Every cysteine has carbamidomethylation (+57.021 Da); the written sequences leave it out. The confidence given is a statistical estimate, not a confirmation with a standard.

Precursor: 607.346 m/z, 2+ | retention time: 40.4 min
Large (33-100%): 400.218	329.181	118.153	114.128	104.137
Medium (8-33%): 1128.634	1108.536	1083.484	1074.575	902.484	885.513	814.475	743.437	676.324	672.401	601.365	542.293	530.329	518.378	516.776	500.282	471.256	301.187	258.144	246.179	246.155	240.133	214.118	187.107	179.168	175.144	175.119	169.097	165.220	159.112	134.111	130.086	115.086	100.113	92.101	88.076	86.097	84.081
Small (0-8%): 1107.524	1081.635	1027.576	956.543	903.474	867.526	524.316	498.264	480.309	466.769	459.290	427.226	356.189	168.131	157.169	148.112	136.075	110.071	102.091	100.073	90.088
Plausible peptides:
1. SVAAAAAAAAARGR [90%]
Chemical formula: C49H88N20O16
Calculated mass: 1212.6687 Da
Measured neutral mass: 1212.677 Da
Annotated peaks:
159.11	a2
169.10	b2-H2O
175.12	y1
187.11	b2
214.12	internal AAA
240.13	b3-H2O
258.14	b3
301.19	a4
329.18	b4
400.22	b5
471.26	b6
542.29	b7
672.40	y7
743.44	y8
814.48	y9
885.51	y10
956.54	y11
1027.58	y12

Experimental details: Sample from Homo sapiens. The sample: strain: K562; method: dimethyl labeling, forward. Fragment ions were generated by HCD.